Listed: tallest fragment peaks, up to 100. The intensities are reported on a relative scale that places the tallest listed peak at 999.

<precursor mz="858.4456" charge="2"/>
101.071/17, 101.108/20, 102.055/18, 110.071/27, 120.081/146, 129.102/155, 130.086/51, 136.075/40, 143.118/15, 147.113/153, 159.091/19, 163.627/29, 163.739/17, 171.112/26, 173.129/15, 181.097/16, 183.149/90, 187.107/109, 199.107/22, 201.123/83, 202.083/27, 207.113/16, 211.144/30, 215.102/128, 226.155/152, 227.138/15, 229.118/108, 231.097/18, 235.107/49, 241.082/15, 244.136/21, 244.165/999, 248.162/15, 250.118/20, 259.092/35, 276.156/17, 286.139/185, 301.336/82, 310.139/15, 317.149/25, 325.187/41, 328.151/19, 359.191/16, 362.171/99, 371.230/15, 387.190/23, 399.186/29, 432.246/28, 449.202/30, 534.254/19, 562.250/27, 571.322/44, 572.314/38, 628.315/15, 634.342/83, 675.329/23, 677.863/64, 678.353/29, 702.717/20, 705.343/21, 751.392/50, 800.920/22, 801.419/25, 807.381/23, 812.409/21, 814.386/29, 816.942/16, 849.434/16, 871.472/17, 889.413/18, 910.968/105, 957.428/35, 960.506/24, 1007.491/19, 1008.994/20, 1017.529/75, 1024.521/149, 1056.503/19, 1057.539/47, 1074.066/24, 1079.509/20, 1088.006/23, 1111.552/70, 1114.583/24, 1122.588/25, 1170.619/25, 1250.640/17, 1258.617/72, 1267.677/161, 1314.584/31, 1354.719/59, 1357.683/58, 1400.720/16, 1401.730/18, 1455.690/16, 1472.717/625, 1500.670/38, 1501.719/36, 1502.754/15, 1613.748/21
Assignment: DVFSPIGERLGWDPK
How sure: 90%
Intensity explained: 62%
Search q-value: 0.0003
Organism: Mus musculus
Residues the ladder does not order: G7-E8, R9-L10, G11-W12
Labelled peaks: [(101.11, "imm. K"), (102.06, "imm. E"), (120.08, "imm. F"), (129.10, "y1-18"), (130.09, "y1-17"), (143.12, "IG-28 internal"), (147.11, "y1"), (159.09, "imm. W"), (171.11, "IG internal"), (183.15, "PI-28 internal"), (187.11, "a2"), (207.11, "FS-28 internal"), (211.14, "PI internal"), (215.10, "b2"), (226.16, "y2-18"), (227.14, "y2-17"), (235.11, "FS internal"), (244.17, "y2"), (359.19, "y3"), (362.17, "b3"), (449.20, "b4"), (634.34, "y11^2+"), (677.86, "y12^2+"), (751.39, "y13^2+"), (800.92, "y14^2+"), (801.42, "y14^2+ M+1"), (849.43, "precursor-18^2+"), (871.47, "y7"), (1057.54, "y9"), (1114.58, "b10"), (1170.62, "y10"), (1250.64, "y11-17"), (1267.68, "y11"), (1354.72, "y12"), (1357.68, "b12"), (1455.69, "b13-17"), (1472.72, "b13")]

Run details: Sample from Mus musculus. Conditions of this sample: strain: C57BL/10J; extract: SDS lysate, MED FASP LysC and trypsin digest. Proteins were cut into peptides with trypsin. For these measurements the instrument was Q Exactive HF and fragmentation was done by HCD.